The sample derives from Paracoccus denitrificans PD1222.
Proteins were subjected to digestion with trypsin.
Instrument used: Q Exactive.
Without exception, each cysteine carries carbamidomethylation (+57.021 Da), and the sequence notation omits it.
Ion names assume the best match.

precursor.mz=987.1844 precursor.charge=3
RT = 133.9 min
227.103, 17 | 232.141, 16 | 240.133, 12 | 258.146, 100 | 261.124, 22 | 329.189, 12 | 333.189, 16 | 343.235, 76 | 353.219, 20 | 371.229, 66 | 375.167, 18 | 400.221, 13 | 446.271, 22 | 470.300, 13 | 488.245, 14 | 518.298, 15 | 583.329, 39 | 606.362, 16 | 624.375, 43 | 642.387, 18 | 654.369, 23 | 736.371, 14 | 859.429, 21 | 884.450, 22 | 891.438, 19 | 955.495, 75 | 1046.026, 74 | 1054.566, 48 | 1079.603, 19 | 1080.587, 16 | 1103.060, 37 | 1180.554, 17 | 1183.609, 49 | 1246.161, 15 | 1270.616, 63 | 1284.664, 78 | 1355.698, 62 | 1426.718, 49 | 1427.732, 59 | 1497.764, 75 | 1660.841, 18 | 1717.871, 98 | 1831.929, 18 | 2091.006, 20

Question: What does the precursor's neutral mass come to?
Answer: Using (m/z − 1.00728) × 3, the mass is 2958.531 Da.

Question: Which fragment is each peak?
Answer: 232.141 is y2 +GR, 333.189 is y3 +T, 446.271 is y4 +L, 583.329 is y5 +H, 654.369 is y6 +A, 884.450 is y8 +TE, 955.495 is y9 +A, 1054.566 is y10 +V, 1183.609 is y11 +E, 1284.664 is y12 +T, 1355.698 is y13 +A, 1426.718 is y14 +A, 1497.764 is y15 +A, 1660.841 is y16 +Y, 1717.871 is y17 +G, 859.429 is y17^2, 1046.026 is y20^2 +PYI, 1103.060 is y21^2 +N, 258.146 is b3 +SIG, 371.229 is b4 +I, 470.300 is b5 +V, 642.387 is b7 +TA, 1427.732 is y28-H2O^2, 240.133 is b3-H2O, 353.219 is b4-H2O, 624.375 is b7-H2O, 343.235 is a4, 261.124 is internal-PY, 375.167 is internal-NPY, 400.221 is internal-TALN

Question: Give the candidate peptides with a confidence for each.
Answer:
1. SIGIVTALNPYIGYAAATEVATEAHLTGR	strong

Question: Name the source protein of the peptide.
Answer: Aspartate ammonia-lyase (Pden_0939, A1B0K6), residues 406 to 434.

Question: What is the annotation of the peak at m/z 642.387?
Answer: The ion observed at m/z 642.387 is b7. It represents the first 7 residues (SIGIVTA), charge 1+.

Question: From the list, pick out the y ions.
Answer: y2, y3, y4, y5, y6, y8, y9, y10, y11, y12, y13, y14, y15, y16, y17, y20 and y21.

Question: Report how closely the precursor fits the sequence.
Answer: The m/z should be 987.1890 in theory, so the error is -4.6 ppm.